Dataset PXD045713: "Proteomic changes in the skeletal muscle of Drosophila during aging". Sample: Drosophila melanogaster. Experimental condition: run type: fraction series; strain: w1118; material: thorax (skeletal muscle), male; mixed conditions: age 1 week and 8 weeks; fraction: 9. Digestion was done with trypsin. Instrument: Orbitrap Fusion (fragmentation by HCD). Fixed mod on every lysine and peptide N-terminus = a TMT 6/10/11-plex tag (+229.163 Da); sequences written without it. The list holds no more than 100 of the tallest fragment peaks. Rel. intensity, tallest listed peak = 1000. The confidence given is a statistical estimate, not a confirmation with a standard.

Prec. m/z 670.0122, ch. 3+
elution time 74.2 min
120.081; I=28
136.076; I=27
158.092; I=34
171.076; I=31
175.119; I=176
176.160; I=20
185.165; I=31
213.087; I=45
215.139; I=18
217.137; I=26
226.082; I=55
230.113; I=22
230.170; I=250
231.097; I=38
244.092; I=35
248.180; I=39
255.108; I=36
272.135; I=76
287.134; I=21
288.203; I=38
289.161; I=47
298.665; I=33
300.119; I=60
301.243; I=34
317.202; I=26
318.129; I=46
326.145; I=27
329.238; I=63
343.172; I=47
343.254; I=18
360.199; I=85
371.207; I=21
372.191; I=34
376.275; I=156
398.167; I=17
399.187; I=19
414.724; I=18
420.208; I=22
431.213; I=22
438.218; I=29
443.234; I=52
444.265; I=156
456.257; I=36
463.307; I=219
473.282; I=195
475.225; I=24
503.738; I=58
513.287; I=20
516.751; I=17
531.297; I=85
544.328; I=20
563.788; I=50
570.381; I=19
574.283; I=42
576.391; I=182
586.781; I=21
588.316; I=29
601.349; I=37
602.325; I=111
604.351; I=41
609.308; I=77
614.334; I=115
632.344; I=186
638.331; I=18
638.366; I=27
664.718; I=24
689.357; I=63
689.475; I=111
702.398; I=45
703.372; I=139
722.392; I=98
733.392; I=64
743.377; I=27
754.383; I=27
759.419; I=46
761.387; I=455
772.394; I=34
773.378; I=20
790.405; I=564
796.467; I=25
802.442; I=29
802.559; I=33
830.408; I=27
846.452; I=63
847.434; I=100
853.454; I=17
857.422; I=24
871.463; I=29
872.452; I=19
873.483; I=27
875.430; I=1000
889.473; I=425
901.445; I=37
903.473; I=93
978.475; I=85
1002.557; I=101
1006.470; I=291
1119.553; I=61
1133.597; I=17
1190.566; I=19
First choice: VDSTENMLVSTELANR
Probability correct: 99%
Not ruled out: nothing close
Mods: only the fixed ones; Elemental formula: C80[13C]4H143N22[15N]O31S; Theoretical neutral mass: 2007.0146 Da; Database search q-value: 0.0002; Protein: GH09096p (cyri, Q7K1H0); Species: Drosophila melanogaster; Order taken from the database: none
Peak labels: {"y1-NH3": 158.092, "y1": 175.119, "int. TE-H2O": 213.087, "int. EN-H2O": 226.082, "tag ion": 230.170, "int. TE": 231.097, "int. EN": 244.092, "y2-NH3": 272.135, "y2": 289.161, "int. STE-H2O": 300.119, "a1": 301.243, "int. STE": 318.129, "b1": 329.238, "y3-NH3": 343.172, "y3": 360.199, "int. STEL": 431.213, "b2": 444.265, "y4-NH3": 456.257, "y4": 473.282, "b3-H2O": 513.287, "b3": 531.297, "y5": 602.325, "a4": 604.351, "b4-H2O": 614.334, "b4": 632.344, "y6": 703.372, "a5": 733.392, "b5-H2O": 743.377, "b5": 761.387, "y7-H2O": 772.394, "y7-NH3": 773.378, "y7": 790.405, "a6": 847.434, "b6-H2O": 857.422, "y8-H2O": 871.463, "y8-NH3": 872.452, "b6": 875.430, "y8": 889.473, "a7": 978.475, "y9": 1002.557, "b7": 1006.470, "b8": 1119.553, "y10": 1133.597}